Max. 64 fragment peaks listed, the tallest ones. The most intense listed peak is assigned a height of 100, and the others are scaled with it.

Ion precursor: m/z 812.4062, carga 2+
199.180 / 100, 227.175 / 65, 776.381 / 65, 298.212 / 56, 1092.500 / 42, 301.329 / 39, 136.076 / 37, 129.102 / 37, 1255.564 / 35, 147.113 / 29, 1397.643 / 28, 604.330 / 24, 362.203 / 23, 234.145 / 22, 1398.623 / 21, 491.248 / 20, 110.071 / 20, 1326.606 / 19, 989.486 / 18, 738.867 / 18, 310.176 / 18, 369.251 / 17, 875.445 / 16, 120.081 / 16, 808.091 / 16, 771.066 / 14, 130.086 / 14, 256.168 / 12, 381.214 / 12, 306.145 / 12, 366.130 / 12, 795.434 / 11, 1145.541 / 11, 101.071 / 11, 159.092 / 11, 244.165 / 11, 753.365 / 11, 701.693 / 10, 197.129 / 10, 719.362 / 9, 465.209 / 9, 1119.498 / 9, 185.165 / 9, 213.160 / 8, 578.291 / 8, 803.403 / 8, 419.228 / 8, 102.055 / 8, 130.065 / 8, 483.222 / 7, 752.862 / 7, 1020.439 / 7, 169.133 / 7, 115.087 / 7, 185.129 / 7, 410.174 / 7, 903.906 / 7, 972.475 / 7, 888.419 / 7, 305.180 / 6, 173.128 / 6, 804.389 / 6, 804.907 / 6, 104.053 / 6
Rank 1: LIAAYCNVGDIEGASK
Estimated probability: 99%
Share of listed intensity explained: 66%; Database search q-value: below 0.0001; Source protein: Leucine-rich PPR motif-containing protein, mitochondrial (Lrpprc, Q6PB66); Position in protein: 202-217; Taxon: Mus musculus
Peak labels: 147.113 y1; 234.145 y2; 305.180 y3; 362.203 y4; 491.248 y5; 604.330 y6; 719.362 y7; 776.381 y8; 875.445 y9; 989.486 y10; 1092.500 y11; 1255.564 y12; 1326.606 y13; 1397.643 y14; 227.175 b2; 298.212 b3; 369.251 b4; 129.102 y1-H2O; 130.086 y1-NH3; 972.475 y10-NH3; 888.419 b9-NH3; 199.180 a2; 803.403 prec-H2O^2; 185.129 internal IA; 256.168 internal IAA; 306.145 internal AAY; 419.228 internal IAAY; 102.055 immonium E; 136.076 immonium Y

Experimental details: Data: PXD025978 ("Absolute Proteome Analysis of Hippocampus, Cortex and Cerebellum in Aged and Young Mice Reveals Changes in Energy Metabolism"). The biological material was derived from Mus musculus. The sample was digested using trypsin. Mass spectrometer: Q Exactive HF. Fragmentation method: HCD.